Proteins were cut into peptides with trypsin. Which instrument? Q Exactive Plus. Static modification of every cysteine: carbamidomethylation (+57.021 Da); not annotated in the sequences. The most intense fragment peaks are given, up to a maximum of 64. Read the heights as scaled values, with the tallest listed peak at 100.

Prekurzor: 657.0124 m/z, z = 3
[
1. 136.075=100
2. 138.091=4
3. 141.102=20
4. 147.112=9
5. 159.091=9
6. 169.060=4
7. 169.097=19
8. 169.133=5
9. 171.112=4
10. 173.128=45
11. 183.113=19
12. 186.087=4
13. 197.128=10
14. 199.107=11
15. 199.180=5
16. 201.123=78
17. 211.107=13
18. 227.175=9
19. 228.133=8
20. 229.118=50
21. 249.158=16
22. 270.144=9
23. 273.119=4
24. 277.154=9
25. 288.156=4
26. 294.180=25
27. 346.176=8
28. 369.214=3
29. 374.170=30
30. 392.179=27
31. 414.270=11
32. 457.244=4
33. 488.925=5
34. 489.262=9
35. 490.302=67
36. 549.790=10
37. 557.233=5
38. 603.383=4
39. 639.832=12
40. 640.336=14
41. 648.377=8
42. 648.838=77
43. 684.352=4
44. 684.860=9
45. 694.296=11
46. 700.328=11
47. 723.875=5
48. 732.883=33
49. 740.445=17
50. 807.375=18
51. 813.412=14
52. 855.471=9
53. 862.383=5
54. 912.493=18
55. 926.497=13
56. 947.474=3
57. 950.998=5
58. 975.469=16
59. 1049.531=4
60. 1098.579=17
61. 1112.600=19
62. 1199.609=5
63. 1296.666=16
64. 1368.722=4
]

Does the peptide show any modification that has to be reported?
Yes, specifically deamidation on N11.

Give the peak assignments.
147.112,y1 +K
294.180,y2 +F
197.128,y3++ +V
490.302,y4 +P
603.383,y5 +I
740.445,y6 +H
855.471,y7 +N(deam)
912.493,y8 +G
1098.579,y9 +W
549.790,y9++
1199.609,y10 +T
1296.666,y11 +P
648.838,y11++
684.352,y12++ +A
732.883,y13++ +P
229.118,b2 +EV
392.179,b3 +Y
277.154,y2-NH3
639.832,y11-H2O++
723.875,y13-H2O++
211.107,b2-H2O
374.170,b3-H2O
201.123,a2
141.102,internal PA-CO
169.097,internal PA
171.112,internal PT-CO
199.107,internal PT
270.144,internal APT
557.233,internal PTWGN(deam)
694.296,internal PTWGN(deam)H
136.075,Imm-Y
159.091,Imm-W
640.336,y11-H2O++ M+1

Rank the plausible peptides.
EVYLPAPTWGN(deam)HIPVFK
Confidence in the match: 99%

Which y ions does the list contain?
y1, y2, y3, y4, y5, y6, y7, y8, y9, y10, y11, y12 and y13.

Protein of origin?
Aspartate aminotransferase (NEZAVI_LOCUS2797, A0A9P0E144), residues 150 to 166.

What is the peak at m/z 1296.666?
The ion at m/z 1296.666 is y11, corresponding to the last 11 residues (PTWGNHIPVFK), charge 1+.